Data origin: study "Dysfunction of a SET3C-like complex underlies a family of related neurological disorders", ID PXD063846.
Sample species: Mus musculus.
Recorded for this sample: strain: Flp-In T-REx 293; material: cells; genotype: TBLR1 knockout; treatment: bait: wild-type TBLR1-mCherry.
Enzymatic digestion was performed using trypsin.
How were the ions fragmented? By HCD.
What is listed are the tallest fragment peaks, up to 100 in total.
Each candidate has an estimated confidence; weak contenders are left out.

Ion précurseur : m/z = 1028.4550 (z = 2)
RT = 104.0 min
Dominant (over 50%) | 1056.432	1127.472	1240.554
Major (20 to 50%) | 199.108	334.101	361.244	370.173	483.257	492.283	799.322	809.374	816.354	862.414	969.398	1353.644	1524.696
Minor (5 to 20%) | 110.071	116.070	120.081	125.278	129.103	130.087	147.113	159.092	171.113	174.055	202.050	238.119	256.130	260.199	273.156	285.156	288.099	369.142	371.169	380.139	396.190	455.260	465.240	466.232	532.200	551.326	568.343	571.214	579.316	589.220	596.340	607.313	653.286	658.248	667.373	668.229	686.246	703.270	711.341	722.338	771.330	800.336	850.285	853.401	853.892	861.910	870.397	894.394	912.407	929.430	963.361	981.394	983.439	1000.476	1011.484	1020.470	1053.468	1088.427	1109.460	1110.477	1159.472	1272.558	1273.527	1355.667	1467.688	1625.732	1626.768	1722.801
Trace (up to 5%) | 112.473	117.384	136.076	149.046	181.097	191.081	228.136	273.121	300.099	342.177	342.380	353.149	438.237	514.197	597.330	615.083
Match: W(+31.99)DPTGNLLASC(+57.02)SDDMTLK [90%]
Modified residues: dioxidation on W1 and carbamidomethylation on C11 | Formula: C85H134N22O33S2 | Monoisotopic mass: 2054.8925 Da | Mass error: +1.4 ppm | Share of listed intensity explained: 70% | Protein match: F-box-like/WD repeat-containing protein TBL1XR1 (Tbl1xr1, Q8BHJ5) | Organism: Mus musculus | Neutral mass: 2054.895 Da
Ion assignments: y10 (1127.47) | y9 (1056.43) | y11 (1240.55) | int. PTGN (370.17) | int. PTGNL (483.26) | y14 (1524.70) | y12 (1353.64) | int. PT (199.11) | b2 (334.10) | y8 (969.40) | b7 (816.35) | y4 (492.28) | y16++ isotope (862.41) | b7-NH3 (799.32) | y3 (361.24) | y7 (809.37) | y1 (147.11) | y5 (607.31) | int. PT-CO (171.11) | b6-NH3 (686.25) | y16++ (861.91) | immonium W (159.09) | y13 (1467.69) | y1-H2O (129.10) | b6 (703.27) | y2 (260.20) | y16-NH3++ (853.40) | b8-NH3 (912.41) | b8 (929.43) | b9 (1000.48) | int. PTGNLL (596.34) | y6 (722.34) | b9-NH3 (983.44) | y15 (1625.73) | y1-NH3 (130.09) | int. PTG-H2O (238.12) | y16 (1722.80) | y10-H2O (1109.46) | b4 (532.20) | b5-H2O (571.21) | int. PTG (256.13) | b5 (589.22) | int. GNL (285.16) | b4-H2O (514.20) | int. TGN (273.12) | int. NL (228.14) | int. PT-H2O (181.10) | a1 (191.08)